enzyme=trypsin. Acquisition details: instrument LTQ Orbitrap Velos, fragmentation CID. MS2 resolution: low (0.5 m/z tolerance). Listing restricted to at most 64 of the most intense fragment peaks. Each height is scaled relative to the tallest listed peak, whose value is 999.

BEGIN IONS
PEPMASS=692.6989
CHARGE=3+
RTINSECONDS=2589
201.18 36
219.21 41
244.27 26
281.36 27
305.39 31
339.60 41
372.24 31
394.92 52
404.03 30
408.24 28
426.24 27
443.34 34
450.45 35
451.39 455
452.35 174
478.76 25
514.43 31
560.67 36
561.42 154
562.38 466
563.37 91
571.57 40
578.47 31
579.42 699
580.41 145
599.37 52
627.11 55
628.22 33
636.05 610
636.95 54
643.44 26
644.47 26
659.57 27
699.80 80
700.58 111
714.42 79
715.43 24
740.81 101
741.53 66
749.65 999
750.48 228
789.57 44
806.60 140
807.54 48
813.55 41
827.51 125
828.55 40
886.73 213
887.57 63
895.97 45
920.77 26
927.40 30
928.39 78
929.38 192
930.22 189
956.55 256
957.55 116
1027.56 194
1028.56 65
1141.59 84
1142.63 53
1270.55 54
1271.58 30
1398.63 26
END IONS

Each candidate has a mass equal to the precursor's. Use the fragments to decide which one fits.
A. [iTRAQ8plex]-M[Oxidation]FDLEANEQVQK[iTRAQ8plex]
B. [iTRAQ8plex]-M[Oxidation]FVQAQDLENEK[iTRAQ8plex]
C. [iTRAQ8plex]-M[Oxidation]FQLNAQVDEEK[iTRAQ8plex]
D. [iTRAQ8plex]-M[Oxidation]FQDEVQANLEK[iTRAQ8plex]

A - [iTRAQ8plex]-M[Oxidation]FDLEANEQVQK[iTRAQ8plex]. Matches (b and y ions) = 15 for A, 4 for B, 5 for C and 6 for D.

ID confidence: firm
Peaks accounted for: 451.39 is y1, 514.43 is b6^2, 562.38 is b7-H2O^2 or y2-NH3, 579.42 is y2, 580.41 is y2 isotope, 599.37 is b2, 636.05 is b8^2, 699.80 is b9^2, 714.42 is b3, 715.43 is b3 isotope, 749.65 is b10^2, 789.57 is y4-NH3, 806.60 is y4, 807.54 is y4 isotope, 827.51 is b4, 828.55 is b4 isotope, 956.55 is b5, 957.55 is b5 isotope, 1027.56 is b6, 1028.56 is b6 isotope, 1141.59 is b7, 1142.63 is b7 isotope, 1270.55 is b8, 1271.58 is b8 isotope, 1398.63 is b9